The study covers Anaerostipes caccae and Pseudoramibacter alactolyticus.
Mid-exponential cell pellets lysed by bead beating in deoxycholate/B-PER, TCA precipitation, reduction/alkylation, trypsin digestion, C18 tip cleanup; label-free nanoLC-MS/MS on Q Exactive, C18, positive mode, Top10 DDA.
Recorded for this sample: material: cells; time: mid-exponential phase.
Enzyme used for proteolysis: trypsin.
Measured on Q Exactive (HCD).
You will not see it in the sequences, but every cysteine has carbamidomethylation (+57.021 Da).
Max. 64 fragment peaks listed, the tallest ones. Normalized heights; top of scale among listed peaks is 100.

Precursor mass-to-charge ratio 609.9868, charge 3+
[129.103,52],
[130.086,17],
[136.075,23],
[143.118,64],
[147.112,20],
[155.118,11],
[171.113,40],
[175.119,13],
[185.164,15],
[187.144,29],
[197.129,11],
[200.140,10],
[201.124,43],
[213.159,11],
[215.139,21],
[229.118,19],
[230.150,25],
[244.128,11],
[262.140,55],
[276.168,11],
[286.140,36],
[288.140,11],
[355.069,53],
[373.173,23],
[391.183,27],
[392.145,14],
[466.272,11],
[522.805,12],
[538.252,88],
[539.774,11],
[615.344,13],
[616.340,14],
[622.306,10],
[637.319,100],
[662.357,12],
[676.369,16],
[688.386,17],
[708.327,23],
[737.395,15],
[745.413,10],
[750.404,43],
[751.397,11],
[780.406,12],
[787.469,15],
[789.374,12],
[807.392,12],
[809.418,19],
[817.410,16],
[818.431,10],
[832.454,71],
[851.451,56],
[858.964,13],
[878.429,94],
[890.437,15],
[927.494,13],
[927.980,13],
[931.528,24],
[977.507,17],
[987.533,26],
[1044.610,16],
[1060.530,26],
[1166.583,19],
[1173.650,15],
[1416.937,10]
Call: AVTKFESDVTIVFEDK
Estimated confidence: 99%
Mods: none
Calculated monoisotopic mass: 1826.9302 Da
Precursor mass error: +4.6 ppm
Matched intensity: 57%
From protein: Phosphocarrier, HPr family (ANACAC_03720, B0MJA8)
Residues: 25-40
Taxon: Anaerostipes caccae
Order not shown by the fragments: A1-V2, T3-E6, S7-D8
Ion assignments: 129.103 y1-H2O, 130.086 y1-NH3, 143.118 a2, 147.112 y1, 171.113 b2, 185.164 internal IV-CO, 187.144 internal TI-CO, 197.129 internal TI-H2O, 201.124 internal VT, 213.159 internal IV, 215.139 internal TI, 230.150 internal TK, 244.128 y2-H2O, 262.140 y2, 373.173 y3-H2O, 391.183 y3, 392.145 internal FED, 538.252 y4, 539.774 b10++, 637.319 y5, 676.369 b6, 750.404 y6, 851.451 y7, 878.429 b8, 1060.530 b10-H2O